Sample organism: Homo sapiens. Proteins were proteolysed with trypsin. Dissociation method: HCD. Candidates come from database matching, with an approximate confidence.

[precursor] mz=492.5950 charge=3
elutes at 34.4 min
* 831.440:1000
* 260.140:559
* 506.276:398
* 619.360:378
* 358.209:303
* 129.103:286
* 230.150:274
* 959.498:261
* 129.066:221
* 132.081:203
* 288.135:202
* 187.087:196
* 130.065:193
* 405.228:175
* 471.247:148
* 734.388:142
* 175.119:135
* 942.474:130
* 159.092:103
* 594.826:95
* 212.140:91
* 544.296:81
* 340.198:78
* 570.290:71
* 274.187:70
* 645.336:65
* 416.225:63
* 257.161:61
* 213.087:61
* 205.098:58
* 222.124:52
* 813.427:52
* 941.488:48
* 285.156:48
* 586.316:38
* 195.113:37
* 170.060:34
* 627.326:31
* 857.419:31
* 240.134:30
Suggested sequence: TWTKQPDLTMVR
Confidence: 99%
PTMs: none; Chemical formula: C65H106N18O19S; Bond coverage: 10 of 11; Protein match: Gigaxonin (GAN, Q9H2C0); Species: Homo sapiens; Precursor neutral mass: 1474.763 Da
Explained peaks: immonium W 159.092, y1 175.119, int. TK-H2O 212.140, int. PD 213.087, int. TK 230.150, y2-NH3 257.161, a2 260.140, y2 274.187, b2 288.135, int. TKQ-H2O 340.198, int. TKQ 358.209, y3 405.228, y7 2+ 416.225, y8-H2O 2+ 471.247, y4 506.276, y9 2+ 544.296, y10-NH3 2+ 586.316, y10 2+ 594.826, y5 619.360, b5-H2O 627.326, b5 645.336, y6 734.388, y7-H2O 813.427, y7 831.440, b7 857.419, y8-H2O 941.488, y8-NH3 942.474, y8 959.498